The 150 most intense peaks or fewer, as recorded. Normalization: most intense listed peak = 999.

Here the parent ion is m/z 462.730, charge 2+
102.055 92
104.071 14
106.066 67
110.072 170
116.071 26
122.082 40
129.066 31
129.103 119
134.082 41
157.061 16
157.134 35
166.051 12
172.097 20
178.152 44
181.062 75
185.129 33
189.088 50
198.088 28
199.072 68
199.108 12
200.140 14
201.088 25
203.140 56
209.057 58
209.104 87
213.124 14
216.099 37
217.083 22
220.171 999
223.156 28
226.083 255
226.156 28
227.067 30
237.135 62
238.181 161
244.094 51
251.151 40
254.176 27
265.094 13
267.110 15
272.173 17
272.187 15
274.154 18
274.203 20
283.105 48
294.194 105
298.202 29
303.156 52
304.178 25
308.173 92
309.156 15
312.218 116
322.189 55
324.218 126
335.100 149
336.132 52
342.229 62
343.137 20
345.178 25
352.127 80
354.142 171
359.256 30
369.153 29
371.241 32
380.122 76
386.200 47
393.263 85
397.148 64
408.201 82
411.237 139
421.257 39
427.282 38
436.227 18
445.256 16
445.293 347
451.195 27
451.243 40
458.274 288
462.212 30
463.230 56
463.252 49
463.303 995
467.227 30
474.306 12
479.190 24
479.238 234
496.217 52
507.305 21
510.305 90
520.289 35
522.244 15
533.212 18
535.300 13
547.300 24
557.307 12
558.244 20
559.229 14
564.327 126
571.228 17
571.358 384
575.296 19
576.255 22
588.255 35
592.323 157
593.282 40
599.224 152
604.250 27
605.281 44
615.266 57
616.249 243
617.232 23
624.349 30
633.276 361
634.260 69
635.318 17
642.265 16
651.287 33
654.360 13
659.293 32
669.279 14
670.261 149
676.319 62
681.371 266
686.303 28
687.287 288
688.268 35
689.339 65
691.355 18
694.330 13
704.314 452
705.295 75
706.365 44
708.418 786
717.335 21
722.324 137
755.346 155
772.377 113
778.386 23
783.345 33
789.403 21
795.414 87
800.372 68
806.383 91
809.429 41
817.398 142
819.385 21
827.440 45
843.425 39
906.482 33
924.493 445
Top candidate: ENGNVHAIA
Reliability: 99%
Could also be: none found
Molecular formula: C38H61N13O14
Backbone bonds with an ion: 7 of 8
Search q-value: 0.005
Taxon: Homo sapiens
Precursor neutral mass: 923.445 Da
Fragment annotation: b7-H2O = 704.314; b6-H2O = 633.276; y7 = 681.371; b2-H2O = 226.083; imm(H) = 110.072; b8-H2O = 817.398; y4 = 411.237; b7 = 722.324; a1 = 102.055; int. VHA = 308.173; y5 = 510.305; y8 = 795.414; int. GNVH = 408.201; b7-NH3 = 705.295; b6-NH3 = 634.260; b4-H2O = 397.148; y2 = 203.140; int. HAI = 322.189; b5-H2O = 496.217; b2 = 244.094; b3-H2O = 283.105; int. VHAI = 421.257; a2 = 216.099; b6 = 651.287; y2-H2O = 185.129; b2-NH3 = 227.067; y6 = 624.349; y8-NH3 = 778.386; a7 = 694.330

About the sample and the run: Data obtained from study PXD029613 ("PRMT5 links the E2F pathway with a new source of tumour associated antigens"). Species: Homo sapiens. Sample conditions: strain: HCT116; material: colon cancer cells. Prep note: protease digestion skipped. Run on Orbitrap Fusion Lumos.